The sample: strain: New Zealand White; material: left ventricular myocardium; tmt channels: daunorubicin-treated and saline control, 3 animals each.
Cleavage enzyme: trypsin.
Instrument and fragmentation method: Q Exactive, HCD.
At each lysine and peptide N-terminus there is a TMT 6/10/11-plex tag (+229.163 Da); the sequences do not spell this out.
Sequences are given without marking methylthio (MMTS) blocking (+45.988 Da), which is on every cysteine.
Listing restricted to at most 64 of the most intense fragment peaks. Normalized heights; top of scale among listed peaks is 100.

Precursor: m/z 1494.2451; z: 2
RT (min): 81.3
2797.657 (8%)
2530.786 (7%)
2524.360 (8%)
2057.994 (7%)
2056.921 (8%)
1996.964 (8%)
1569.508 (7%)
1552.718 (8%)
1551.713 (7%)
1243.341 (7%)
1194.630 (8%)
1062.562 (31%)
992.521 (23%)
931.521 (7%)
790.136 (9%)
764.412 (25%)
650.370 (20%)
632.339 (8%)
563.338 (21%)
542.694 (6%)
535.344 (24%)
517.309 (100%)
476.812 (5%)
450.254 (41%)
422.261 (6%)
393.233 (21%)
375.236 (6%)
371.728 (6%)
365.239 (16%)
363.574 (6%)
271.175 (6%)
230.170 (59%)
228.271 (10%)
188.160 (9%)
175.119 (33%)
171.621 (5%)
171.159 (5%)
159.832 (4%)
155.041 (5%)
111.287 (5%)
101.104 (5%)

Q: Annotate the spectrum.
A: 175.119 -> y1, 230.170 -> tag ion, 271.175 -> y2-NH3, 365.239 -> a1, 375.236 -> y3, 393.233 -> b1, 422.261 -> a2, 450.254 -> b2, 517.309 -> y5, 535.344 -> a3, 563.338 -> b3, 632.339 -> y6, 650.370 -> b4, 764.412 -> b5, 931.521 -> y9, 992.521 -> b7, 1062.562 -> y10, 1194.630 -> b9, 1551.713 -> y15, 1552.718 -> y15 isotope

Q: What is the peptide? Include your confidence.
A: YGISNIDTTIEGTSEDMTVVDAASLR
Certainty: firm, 99%

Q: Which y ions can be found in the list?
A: y1, y3, y5, y6, y9, y10 and y15.

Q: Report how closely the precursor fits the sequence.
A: theoretical_mz=1494.2395; error=+3.8 ppm.

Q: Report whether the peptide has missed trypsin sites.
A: No, none.

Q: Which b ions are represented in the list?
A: b1, b2, b3, b4, b5, b7 and b9.